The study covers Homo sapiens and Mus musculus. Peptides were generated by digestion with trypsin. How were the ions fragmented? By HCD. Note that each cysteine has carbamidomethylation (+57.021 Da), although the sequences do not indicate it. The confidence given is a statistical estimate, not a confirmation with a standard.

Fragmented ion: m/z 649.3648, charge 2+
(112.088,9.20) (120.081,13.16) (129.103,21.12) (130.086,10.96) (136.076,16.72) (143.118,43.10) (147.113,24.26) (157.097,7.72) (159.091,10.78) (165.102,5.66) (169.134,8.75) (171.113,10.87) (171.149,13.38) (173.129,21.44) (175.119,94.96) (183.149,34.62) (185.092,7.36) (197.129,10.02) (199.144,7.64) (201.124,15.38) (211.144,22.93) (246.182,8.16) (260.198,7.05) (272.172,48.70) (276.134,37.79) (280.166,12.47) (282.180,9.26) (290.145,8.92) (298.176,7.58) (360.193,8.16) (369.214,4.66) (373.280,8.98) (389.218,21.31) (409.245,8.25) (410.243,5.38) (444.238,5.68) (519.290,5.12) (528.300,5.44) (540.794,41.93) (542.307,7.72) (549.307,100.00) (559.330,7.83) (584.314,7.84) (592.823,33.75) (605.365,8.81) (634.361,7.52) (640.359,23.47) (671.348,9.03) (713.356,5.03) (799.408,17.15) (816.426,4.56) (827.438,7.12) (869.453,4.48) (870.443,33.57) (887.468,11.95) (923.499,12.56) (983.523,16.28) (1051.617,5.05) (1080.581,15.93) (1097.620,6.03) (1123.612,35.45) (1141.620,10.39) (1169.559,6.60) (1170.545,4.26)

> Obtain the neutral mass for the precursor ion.
A neutral mass of 1296.715 Da follows from (m/z − 1.00728) × 2.

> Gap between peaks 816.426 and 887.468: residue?
Difference 71.042, in line with alanine (A) (residue mass 71.037).

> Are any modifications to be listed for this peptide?
No.

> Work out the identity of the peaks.
y1 +R 175.119, y2 +D 290.145, y4 +LR 559.330, y6 +QE 816.426, y7 +A 887.468, y7++ 444.238, y9 +PL 1097.620, y9++ 549.307, y10++ +S 592.823, b2 +LS 201.124, b3 +P 298.176, b10 1123.612, y4-NH3 542.307, y5-NH3 671.348, y6-NH3 799.408, y7-H2O 869.453, y7-NH3 870.443, y8-NH3 983.523, y9-NH3 1080.581, y9-NH3++ 540.794, y10-NH3++ 584.314, b3-H2O 280.166, a2 173.129, p-H2O++ 640.359, internal SP-CO 157.097, internal PL-CO 183.149, internal SP 185.092, internal PL 211.144, internal PLA 282.180, internal SPLA 369.214, internal PLAQ 410.243, R-NH3 immonium 112.088

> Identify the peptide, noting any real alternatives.
LSPLAQELRDR (99%)

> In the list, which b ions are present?
b2, b3 and b10.